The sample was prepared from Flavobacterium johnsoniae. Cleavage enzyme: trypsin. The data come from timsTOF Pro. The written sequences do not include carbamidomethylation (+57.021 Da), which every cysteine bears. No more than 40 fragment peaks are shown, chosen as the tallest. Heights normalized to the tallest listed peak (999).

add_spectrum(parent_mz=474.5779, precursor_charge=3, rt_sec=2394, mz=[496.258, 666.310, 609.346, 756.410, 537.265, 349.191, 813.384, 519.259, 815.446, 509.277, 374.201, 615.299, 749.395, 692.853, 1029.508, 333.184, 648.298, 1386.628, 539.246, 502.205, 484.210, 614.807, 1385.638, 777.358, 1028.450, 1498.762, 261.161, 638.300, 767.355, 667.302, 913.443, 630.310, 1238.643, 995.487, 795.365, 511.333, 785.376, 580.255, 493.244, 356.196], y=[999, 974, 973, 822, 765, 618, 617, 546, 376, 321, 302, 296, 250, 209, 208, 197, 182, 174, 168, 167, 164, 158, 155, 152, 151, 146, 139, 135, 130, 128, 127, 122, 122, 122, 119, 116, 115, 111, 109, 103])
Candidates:
  KGTSYEFLFMAK (0.99)
Modified residues: none; Chemical formula: C67H100N14O18S; Cleavages seen: 7 of 11; Precursor neutral mass: 1420.712 Da; Order not shown by the fragments: K1-S4, M10-A11
Peak identities:
- internal FL, 261.161
- y3, 349.191
- b4-18, 356.196
- b4, 374.201
- y4, 496.258
- b5-18, 519.259
- b5, 537.265
- y5, 609.346
- b11^2, 638.300
- b6-18, 648.298
- b6, 666.310
- y6, 756.410
- a7, 785.376
- b7-18, 795.365
- b7, 813.384